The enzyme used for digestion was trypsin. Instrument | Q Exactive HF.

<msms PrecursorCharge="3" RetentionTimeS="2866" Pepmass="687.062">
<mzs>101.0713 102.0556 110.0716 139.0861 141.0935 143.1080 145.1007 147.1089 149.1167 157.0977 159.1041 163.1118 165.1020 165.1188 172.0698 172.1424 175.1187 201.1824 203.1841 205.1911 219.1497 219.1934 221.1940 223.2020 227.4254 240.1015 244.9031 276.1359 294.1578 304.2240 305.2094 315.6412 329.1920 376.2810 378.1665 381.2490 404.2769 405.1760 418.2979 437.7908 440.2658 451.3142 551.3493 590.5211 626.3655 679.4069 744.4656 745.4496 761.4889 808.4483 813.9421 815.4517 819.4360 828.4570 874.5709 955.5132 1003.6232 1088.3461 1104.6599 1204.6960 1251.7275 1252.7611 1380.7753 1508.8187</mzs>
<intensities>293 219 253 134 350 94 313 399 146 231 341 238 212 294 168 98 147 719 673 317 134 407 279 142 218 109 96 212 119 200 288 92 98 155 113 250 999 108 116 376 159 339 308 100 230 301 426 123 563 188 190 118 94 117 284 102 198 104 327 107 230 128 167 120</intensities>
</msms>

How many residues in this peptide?
It has 12 residues.

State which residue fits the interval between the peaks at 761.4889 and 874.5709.
The residue mass of leucine or isoleucine (L/I) is 113.0841, which matches the gap of 113.0820.

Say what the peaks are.
immonium Q at 101.07; immonium E at 102.06; whole tag at 305.21; a1 at 376.28; int(EFT) at 378.17; y4 2+ at 381.25; b1 at 404.28; int(FQE) at 405.18; y5 2+ at 437.79; y1 at 451.31; b2 at 551.35; y8 2+ at 626.37; b3 at 679.41; y4-NH3 at 744.47; y4 at 761.49; b4 at 808.45; y11-H2O 2+ at 819.44; y11 2+ at 828.46; y5 at 874.57; b5 at 955.51; y6 at 1003.62; y7 at 1104.66; y8 at 1251.73; y9 at 1380.78; y10 at 1508.82

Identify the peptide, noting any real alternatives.
#1 (+304.21)-VFQEFTELPGRK(+304.21): 99%